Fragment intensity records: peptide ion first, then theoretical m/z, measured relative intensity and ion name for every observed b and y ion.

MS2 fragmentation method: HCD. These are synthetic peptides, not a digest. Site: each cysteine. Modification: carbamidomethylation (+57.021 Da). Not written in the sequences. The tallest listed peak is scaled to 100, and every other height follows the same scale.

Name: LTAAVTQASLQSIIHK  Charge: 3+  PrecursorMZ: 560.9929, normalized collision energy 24
147.113 = 15% y1 / 215.139 = 36% b2 / 357.213 = 6% b4 / 397.256 = 11% y3 / 597.372 = 6% y5 / 613.349 = 30% y11 2+ / 662.883 = 17% y12 2+ / 698.401 = 16% y13 2+ / 725.430 = 12% y6 / 733.920 = 100% y14 2+ /
784.444 = 39% y15 2+ / 925.547 = 9% y8 / 996.584 = 8% y9

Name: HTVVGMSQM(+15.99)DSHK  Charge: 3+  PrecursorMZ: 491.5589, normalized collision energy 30
147.113 = 58% y1 / 239.114 = 45% b2 / 284.172 = 9% y2 / 338.182 = 12% b3 / 356.676 = 7% b7 2+ / 371.204 = 28% y3 / 424.682 = 25% y7 2+ / 437.251 = 23% b4 / 486.231 = 38% y4 / 494.272 = 100% b5 /
518.713 = 11% y9 2+ / 625.313 = 36% b6 / 633.266 = 45% y5 / 712.345 = 11% b7 / 761.325 = 9% y6 / 848.357 = 35% y7 / 1036.419 = 10% y9

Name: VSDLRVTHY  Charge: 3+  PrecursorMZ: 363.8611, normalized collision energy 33
182.081 = 59% y1 / 187.108 = 6% b2 / 319.140 = 46% y2 / 338.182 = 4% y5 2+ / 394.724 = 100% y6 2+ / 420.188 = 8% y3 / 452.238 = 7% y7 2+ / 495.754 = 54% y8 2+ / 519.256 = 11% y4 / 571.320 = 22% b5 /
675.357 = 8% y5 / 771.436 = 5% b7 / 788.441 = 9% y6

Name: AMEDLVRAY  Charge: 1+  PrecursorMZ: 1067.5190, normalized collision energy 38
182.081 = 4% y1 / 203.085 = 70% b2 / 253.118 = 7% y2 / 332.127 = 24% b3 / 409.219 = 21% y3 / 447.154 = 97% b4 / 508.288 = 12% y4 / 560.238 = 37% b5 / 621.372 = 100% y5 / 659.307 = 6% b6 /
736.399 = 26% y6 / 815.408 = 34% b7 / 865.441 = 2% y7 / 886.445 = 3% b8 / 996.482 = 2% y8

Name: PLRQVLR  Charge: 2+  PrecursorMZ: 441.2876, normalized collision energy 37
175.119 = 100% y1 / 211.144 = 12% b2 / 248.156 = 8% b4 2+ / 288.203 = 10% y2 / 297.690 = 12% b5 2+ / 336.219 = 12% y5 2+ / 354.232 = 2% b6 2+ / 367.245 = 17% b3 / 387.271 = 11% y3 / 392.761 = 12% y6 2+ /
495.304 = 21% b4 / 515.330 = 35% y4 / 594.372 = 37% b5 / 671.431 = 2% y5 / 707.456 = 21% b6

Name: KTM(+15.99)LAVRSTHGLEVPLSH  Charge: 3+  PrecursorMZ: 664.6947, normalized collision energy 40
156.077 = 100% y1 / 230.150 = 2% b2 / 243.109 = 38% y2 / 356.193 = 4% y3 / 377.185 = 1% b3 / 453.246 = 16% y4 / 490.269 = 1% b4 / 494.764 = 1% y9 2+ / 552.314 = 1% y5 / 561.307 = 1% b5 /
571.311 = 1% b10 2+ / 599.822 = 5% b11 2+ / 656.364 = 5% b12 2+ / 660.375 = 1% b6 / 681.357 = 1% y6 / 720.885 = 7% b13 2+ / 770.419 = 2% b14 2+ / 794.441 = 1% y7 / 851.462 = 1% y8